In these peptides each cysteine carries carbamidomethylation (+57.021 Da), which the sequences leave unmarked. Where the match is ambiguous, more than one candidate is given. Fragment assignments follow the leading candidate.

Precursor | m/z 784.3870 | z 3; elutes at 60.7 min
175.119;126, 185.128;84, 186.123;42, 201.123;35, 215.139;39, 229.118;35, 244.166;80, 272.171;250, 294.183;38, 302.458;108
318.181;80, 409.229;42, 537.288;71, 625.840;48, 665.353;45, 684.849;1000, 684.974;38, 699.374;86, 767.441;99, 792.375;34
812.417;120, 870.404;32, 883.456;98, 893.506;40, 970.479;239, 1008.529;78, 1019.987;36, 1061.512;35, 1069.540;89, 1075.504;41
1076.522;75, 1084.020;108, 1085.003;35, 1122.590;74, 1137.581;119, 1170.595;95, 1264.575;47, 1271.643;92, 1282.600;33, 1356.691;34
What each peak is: 175.119 (y1) | 185.128 (b2) | 272.171 (y2) | 409.229 (y3) | 537.288 (y4) | 665.353 (y5) | 812.417 (y6) | 883.456 (y7) | 970.479 (y8) | 1069.540 (y9) | 1075.504 (y18-NH3(2+)) | 1084.020 (y18(2+)) | 1170.595 (y10) | 1264.575 (b11-H2O) | 1282.600 (b11) | 1356.691 (y11)
Possible identities:
1. AIEEGINHMWTVSAFQQHPR [99%]
PTMs: none; Formula: C104H155N31O30S; Monoisotopic mass: 2350.1277 Da; Explained intensity: 39%; Bond coverage: 12 of 19; Protein match: Glucosamine-6-phosphate isomerase (100115436, A0A7M7GHZ8); Species: Nasonia vitripennis; Order not fixed by the main ion series: A1-I2, E3-M9

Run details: Taxonomy: Nasonia vitripennis. Enzymatic digestion was performed using trypsin. Acquisition was done on Q Exactive HF.